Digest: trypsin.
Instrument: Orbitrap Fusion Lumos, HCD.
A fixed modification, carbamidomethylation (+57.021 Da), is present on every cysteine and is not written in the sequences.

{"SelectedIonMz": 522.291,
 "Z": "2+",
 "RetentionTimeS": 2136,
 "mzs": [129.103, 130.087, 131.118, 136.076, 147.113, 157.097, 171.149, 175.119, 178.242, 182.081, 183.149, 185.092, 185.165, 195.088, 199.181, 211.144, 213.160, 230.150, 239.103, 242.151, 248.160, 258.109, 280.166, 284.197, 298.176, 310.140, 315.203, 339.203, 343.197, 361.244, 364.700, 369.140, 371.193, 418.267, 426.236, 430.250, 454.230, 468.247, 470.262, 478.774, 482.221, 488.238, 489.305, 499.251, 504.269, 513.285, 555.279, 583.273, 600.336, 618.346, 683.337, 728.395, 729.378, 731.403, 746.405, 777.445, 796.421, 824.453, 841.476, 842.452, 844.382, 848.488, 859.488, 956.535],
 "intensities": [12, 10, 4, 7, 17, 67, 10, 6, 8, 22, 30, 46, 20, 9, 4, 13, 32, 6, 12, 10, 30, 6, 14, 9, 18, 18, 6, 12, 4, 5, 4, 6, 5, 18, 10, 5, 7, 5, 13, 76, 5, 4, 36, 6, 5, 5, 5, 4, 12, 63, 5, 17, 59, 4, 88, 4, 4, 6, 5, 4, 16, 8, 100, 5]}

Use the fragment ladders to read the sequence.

The precursor at m/z 522.291, charge 2+, has a neutral mass of 1042.567 Da.

y series, read from the C-terminus, starting from water plus a proton (19.018):
y1 147.113: +128.095 = K
y2 248.160: +101.047 = T
y3 361.244: +113.084 = L/I
y4 418.267: +57.023 = G
y5 489.305: +71.038 = A
y6 618.346: +129.041 = E
y7 746.405: +128.059 = Q
y8 859.488: +113.083 = L/I
y9 956.535: +97.047 = P
Gap between the last y ion and the whole peptide (MH+): 87.04 = S

Stepping through the b ions from the N-terminus, beginning from a proton (1.007):
b2 185.092: +184.085 = a gap that may be P + S (this step gives no order)
b3 298.176: +113.084 = L/I
b4 426.236: +128.060 = Q
b5 555.279: +129.043 = E
b ion 683.337: +128.058 = a gap that may be Q, or A + G (this step gives no order)
b ion 796.421: +113.084 = L/I
Gap from the last b ion to MH+ - H2O: 229.14 = a gap that may be K + T (this step gives no order)

The matched sequence, SPLQEAGLTK, has a theoretical mass of 1042.566 Da. Note that the steps do not separate L from I.

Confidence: 0.99
Peak assignments:
- y1, 147.113
- y2, 248.160
- y3, 361.244
- y4, 418.267
- y5, 489.305
- y6, 618.346
- y7, 746.405
- y8, 859.488
- y8^2+, 430.250
- y9, 956.535
- y9^2+, 478.774
- b2, 185.092
- b3, 298.176
- b4, 426.236
- b5, 555.279
- b7, 683.337
- b8, 796.421
- y1-18, 129.103
- y1-17, 130.087
- y2-18, 230.150
- y6-18, 600.336
- y7-18, 728.395
- y7-17, 729.378
- y7-18^2+, 364.700
- y8-18, 841.476
- y9-17^2+, 470.262
- b3-18, 280.166
- a2, 157.097
- p-18^2+, 513.285
- internal PL-28, 183.149
- internal PL, 211.144
- internal LQ, 242.151
- internal QE, 258.109
- internal PLQ, 339.203
- internal AGLT, 343.197
- internal LQE, 371.193
- internal PLQE, 468.247